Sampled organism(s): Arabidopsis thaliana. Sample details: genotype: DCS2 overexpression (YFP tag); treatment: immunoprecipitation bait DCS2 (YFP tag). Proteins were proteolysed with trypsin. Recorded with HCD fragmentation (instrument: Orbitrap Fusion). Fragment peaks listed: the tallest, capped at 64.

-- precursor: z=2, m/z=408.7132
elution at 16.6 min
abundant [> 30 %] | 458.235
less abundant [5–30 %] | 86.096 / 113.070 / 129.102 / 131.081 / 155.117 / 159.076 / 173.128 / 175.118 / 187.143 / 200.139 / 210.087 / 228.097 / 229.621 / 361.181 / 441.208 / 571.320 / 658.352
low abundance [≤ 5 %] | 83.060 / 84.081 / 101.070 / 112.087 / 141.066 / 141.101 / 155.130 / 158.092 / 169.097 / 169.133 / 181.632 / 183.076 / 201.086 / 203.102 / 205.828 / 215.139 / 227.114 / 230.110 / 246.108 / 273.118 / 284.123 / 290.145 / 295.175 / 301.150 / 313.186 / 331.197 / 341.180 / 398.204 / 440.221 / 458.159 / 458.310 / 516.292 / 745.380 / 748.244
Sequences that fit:
1) ASSIPADR, probability 99%
Mods: none
Elemental formula: C33H57N11O13
Theoretical neutral mass: 815.4137 Da
Precursor neutral mass: 815.412 Da
Termini: one end was not made by the enzyme
Fragment assignments: 86.096: immonium L/I, 112.087: immonium R-17, 131.081: a2, 141.066: b2-18, 141.101: internal-PA-28, 158.092: y1-17, 159.076: b2, 169.097: internal-PA, 175.118: y1, 228.097: b3-18, 229.621: y4(2+), 246.108: b3, 273.118: y2-17, 284.123: internal-PAD, 290.145: y2, 341.180: b4-18, 361.181: y3, 440.221: y4-18, 441.208: y4-17, 458.235: y4, 571.320: y5, 658.352: y6, 745.380: y7